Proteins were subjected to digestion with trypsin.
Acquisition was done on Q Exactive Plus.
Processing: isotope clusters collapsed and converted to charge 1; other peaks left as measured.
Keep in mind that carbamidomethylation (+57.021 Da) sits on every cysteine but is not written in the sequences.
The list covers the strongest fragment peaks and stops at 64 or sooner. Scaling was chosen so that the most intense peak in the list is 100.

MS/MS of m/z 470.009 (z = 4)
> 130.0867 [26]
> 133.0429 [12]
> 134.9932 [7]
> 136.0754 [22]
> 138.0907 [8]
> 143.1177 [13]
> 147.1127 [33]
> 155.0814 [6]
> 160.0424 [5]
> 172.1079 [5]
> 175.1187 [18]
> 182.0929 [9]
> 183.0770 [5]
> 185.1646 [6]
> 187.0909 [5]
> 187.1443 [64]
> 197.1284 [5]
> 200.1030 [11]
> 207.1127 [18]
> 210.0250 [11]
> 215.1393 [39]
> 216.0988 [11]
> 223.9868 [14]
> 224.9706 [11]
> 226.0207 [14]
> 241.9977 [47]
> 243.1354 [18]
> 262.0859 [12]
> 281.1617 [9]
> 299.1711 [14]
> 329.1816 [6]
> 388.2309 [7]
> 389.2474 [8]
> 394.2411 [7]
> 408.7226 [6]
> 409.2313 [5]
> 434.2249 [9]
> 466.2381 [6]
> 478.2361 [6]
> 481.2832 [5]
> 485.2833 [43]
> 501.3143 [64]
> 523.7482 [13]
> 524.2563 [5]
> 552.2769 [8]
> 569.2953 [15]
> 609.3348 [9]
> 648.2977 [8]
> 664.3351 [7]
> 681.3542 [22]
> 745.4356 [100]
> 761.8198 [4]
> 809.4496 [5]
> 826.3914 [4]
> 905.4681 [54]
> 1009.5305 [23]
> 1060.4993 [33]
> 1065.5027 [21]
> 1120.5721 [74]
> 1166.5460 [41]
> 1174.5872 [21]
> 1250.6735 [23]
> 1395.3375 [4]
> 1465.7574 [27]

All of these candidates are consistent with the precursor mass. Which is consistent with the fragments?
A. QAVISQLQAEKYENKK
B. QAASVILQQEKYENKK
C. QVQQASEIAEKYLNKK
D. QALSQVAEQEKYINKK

Candidate A, QAVISQLQAEKYENKK.

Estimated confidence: confident
Ion assignments: 1120.5721 [y9-NH3+] | 147.1127 [y1+] | 1465.7574 [y12+] | 130.0867 [y1-NH3+] | 1009.5305 [y8+] | 1250.6735 [y10+] | 136.0754 [imm. Y] | 681.3542 [y5+] | 569.2953 [y9++] | 299.1711 [b3+] | 200.1030 [b2+] | 609.3348 [b6-H2O+] | 182.0929 [b2-H2O+] | 281.1617 [b3-H2O+] | 389.2474 [y3+] | 394.2411 [b4-H2O+] | 664.3351 [y5-NH3+] | 329.1816 [internal-ISQ] | 183.0770 [b2-NH3+] | 809.4496 [y6+] | 172.1079 [a2+]